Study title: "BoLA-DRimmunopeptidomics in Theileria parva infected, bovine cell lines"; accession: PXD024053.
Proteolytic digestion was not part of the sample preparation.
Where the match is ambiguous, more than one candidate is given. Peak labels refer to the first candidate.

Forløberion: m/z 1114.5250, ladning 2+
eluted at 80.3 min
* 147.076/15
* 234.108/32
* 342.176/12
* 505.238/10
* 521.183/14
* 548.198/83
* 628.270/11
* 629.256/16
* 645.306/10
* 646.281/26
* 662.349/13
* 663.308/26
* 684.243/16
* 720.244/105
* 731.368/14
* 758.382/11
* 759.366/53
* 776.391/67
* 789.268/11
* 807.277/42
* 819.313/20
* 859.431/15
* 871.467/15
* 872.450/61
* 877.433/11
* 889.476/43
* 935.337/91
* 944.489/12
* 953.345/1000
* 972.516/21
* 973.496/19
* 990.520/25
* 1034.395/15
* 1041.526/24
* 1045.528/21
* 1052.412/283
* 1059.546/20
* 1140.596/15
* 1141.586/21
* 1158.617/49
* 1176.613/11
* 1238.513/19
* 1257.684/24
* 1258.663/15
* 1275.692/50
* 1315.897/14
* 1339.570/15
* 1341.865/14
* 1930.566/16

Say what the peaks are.
953.345 -> y9; 1052.412 -> y10; 935.337 -> y9-H2O; 548.198 -> int(PGDYD); 776.391 -> b7; 872.450 -> b8-NH3; 759.366 -> b7-NH3; 1275.692 -> b12; 1158.617 -> b11-H2O; 889.476 -> b8; 234.108 -> y2; 663.308 -> b6; 646.281 -> b6-NH3; 990.520 -> b9; 1257.684 -> b12-H2O; 972.516 -> b9-H2O; 1059.546 -> b10-H2O; 1238.513 -> y12; 973.496 -> b9-NH3; 684.243 -> y6; 871.467 -> b8-H2O; 1034.395 -> y10-H2O; 1258.663 -> b12-NH3; 1339.570 -> y13; 147.076 -> y1; 521.183 -> y5; 342.176 -> b3; 1176.613 -> b11; 758.382 -> b7-H2O; 505.238 -> b4

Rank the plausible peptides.
#1 LNNYSALITSVVPGDYDGDSQ | 0.99

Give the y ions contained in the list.
y1, y2, y5, y6, y9, y10, y12 and y13.

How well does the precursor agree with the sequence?
The theoretical value, m/z 1114.5213, yields a relative error of +3.3 ppm.

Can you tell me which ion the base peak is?
Ion: y9. m/z: 953.345. Corresponds to the last 9 residues (PGDYDGDSQ), charge 1+.